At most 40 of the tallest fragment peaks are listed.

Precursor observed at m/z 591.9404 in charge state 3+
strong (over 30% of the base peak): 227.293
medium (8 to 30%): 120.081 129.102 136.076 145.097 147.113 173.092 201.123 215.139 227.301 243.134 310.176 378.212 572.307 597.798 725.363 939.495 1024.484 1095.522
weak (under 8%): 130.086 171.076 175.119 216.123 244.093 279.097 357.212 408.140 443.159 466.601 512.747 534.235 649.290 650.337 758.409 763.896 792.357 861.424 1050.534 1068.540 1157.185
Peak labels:
y1 +R: 175.119
y7: 861.424
y8 +Y: 1024.484
y8++: 512.747
y9 +A: 1095.522
y10++ +V: 597.798
b2 +TA: 173.092
y13-H2O++: 792.357
a2: 145.097
int EYD: 408.140
immonium F: 120.081
immonium Y: 136.076
Likeliest peptide: TAEYDVAYGESH[Oxidation]LFR, probability 35%

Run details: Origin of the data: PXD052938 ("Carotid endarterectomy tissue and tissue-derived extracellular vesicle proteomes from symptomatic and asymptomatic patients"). The sample was obtained from Homo sapiens. Protease used: trypsin. Spectra were recorded on Orbitrap Exploris 480 using HCD fragmentation.